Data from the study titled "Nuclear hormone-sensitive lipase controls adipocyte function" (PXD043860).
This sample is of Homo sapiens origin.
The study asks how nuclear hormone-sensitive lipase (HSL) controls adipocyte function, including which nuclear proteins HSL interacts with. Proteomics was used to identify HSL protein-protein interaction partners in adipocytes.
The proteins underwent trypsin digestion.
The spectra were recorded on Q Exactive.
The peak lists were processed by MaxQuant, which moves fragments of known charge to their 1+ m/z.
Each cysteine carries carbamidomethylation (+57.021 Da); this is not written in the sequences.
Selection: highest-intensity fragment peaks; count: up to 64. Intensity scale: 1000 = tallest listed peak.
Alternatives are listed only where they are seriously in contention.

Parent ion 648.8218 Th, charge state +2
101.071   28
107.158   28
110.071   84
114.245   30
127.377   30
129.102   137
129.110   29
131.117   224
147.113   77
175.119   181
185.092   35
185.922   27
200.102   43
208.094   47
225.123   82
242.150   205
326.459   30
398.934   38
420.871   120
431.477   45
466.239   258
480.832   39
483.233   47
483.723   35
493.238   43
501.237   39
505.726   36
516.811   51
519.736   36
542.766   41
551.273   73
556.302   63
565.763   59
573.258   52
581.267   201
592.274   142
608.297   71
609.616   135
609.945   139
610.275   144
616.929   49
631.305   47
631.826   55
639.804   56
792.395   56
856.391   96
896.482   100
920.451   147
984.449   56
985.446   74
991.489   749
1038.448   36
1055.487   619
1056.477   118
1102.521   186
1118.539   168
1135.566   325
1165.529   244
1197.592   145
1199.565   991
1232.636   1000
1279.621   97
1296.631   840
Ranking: {"LQAQM[Oxidation]KDYQR": "confident, 99%"}
Mods: oxidation on M5
Chemical formula: C54H89N17O18S
Precursor mass error: -0.1 ppm
Bonds covered: 7 of 9
Protein: Myosin-10 (MYH10, P35580)
Location: 1650-1659
Taxon: Homo sapiens
Neutral mass: 1295.629 Da
Order taken from the database: M5-K6, Y8-Q9
Ion assignments:
101.071   28 [imm Q]
107.158   28 [unknown]
110.071   84 [unknown]
114.245   30 [unknown]
127.377   30 [unknown]
129.102   137 [unknown]
129.110   29 [unknown]
131.117   224 [unknown]
147.113   77 [unknown]
175.119   181 [y1]
185.092   35 [unknown]
185.922   27 [unknown]
200.102   43 [unknown]
208.094   47 [unknown]
225.123   82 [b2-17]
242.150   205 [b2]
326.459   30 [unknown]
398.934   38 [unknown]
420.871   120 [unknown]
431.477   45 [unknown]
466.239   258 [y3]
480.832   39 [unknown]
483.233   47 [unknown]
483.723   35 [y7-18^2]
493.238   43 [unknown]
501.237   39 [unknown]
505.726   36 [unknown]
516.811   51 [unknown]
519.736   36 [y8-17^2]
542.766   41 [unknown]
551.273   73 [unknown]
556.302   63 [unknown]
565.763   59 [unknown]
573.258   52 [unknown]
581.267   201 [y4]
592.274   142 [y9^2]
608.297   71 [unknown]
609.616   135 [unknown]
609.945   139 [unknown]
610.275   144 [unknown]
616.929   49 [unknown]
631.305   47 [unknown]
631.826   55 [unknown]
639.804   56 [prec-18^2]
792.395   56 [y6-64]
856.391   96 [y6]
896.482   100 [unknown]
920.451   147 [y7-64]
984.449   56 [y7]
985.446   74 [unknown]
991.489   749 [y8-64]
1038.448   36 [y8-17]
1055.487   619 [y8]
1056.477   118 [unknown]
1102.521   186 [unknown]
1118.539   168 [unknown]
1135.566   325 [unknown]
1165.529   244 [y9-18]
1197.592   145 [unknown]
1199.565   991 [unknown]
1232.636   1000 [unknown]
1279.621   97 [unknown]
1296.631   840 [prec]